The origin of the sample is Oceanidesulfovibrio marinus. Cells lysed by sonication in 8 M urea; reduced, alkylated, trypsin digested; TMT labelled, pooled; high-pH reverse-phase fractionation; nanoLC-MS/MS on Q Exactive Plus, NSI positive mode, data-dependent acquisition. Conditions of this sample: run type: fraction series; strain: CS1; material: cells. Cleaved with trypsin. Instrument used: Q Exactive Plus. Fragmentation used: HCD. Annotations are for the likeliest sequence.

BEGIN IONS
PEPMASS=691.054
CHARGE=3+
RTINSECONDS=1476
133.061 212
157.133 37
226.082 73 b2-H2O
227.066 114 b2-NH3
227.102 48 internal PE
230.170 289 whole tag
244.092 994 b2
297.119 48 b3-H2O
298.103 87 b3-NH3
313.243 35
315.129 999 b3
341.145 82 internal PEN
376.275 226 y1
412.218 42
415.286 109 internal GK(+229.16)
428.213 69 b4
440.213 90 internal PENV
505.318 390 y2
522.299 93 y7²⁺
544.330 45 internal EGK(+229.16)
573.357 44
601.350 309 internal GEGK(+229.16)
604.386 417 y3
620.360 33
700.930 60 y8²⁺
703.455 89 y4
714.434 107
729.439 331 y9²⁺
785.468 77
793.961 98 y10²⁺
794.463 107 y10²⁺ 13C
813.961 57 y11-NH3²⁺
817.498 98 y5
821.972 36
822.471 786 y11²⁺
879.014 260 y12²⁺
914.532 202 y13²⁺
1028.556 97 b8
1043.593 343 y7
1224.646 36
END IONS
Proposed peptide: DQALGEGK(+229.16)PENVVEK(+229.16) [very strong]
Elemental formula: C84[13C]8H153N21[15N]2O30; Theoretical neutral mass: 2070.1363 Da; Explained intensity: 91%; Protein match: Elongation factor Ts (tsf, A0A6P1ZKE4); Protein's organism: Oceanidesulfovibrio marinus; Stretches of unproven order: D1-Q2, P9-E10